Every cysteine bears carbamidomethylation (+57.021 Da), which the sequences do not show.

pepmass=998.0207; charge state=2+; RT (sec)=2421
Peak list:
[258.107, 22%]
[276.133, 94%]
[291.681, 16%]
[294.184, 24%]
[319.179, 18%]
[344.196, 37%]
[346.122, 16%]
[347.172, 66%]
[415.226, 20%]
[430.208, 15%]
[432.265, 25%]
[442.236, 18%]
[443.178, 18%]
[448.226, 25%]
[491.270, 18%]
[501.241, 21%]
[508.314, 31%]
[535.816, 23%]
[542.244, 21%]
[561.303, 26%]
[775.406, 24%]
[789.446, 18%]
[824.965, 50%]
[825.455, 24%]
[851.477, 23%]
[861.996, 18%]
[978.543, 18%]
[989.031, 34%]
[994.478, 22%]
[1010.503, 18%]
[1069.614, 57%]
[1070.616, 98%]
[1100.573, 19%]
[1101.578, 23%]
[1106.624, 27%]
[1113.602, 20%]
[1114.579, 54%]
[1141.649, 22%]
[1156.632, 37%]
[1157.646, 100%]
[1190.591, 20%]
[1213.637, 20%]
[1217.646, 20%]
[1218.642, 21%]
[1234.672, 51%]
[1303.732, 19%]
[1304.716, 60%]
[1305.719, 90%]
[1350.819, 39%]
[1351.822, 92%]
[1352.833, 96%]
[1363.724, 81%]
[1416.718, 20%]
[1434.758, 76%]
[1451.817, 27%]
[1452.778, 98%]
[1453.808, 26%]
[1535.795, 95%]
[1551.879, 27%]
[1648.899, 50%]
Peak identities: y_2 at 294.18 | y_4 at 508.31 | y_8 at 978.54 | y_9 at 1106.62 | y_10 at 1234.67 | y_11 at 1363.72 | y_12 at 1434.76 | y_13 at 1535.80 | y_14 at 1648.90 | b_3 at 276.13 | b_4 at 347.17 | b_6 at 561.30 | y_10-NH3 at 1217.65 | y_12-H2O at 1416.72 | a_4 at 319.18 | parent-H2O 2+ at 989.03 | y_10-NH3 M+1 at 1218.64
Leading candidate: GFAALTAEQQDELLTLFK (confident)
Modified residues: none; Calculated mass: 1994.0361 Da; Share of listed intensity explained: 33%; Backbone bonds with an ion: 10 of 17; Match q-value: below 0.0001; Species: Myxococcus xanthus; Measured neutral mass: 1994.027 Da

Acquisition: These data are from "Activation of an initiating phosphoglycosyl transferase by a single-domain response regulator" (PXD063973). Origin (species): Myxococcus xanthus DK 1622. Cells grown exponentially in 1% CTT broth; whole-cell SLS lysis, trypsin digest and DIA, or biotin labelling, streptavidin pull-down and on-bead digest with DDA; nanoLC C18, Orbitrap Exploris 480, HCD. Sample details: strain: DK1622 background; material: cells. The protease here was trypsin. Fragment spectra were generated by HCD and measured on Orbitrap Exploris 480.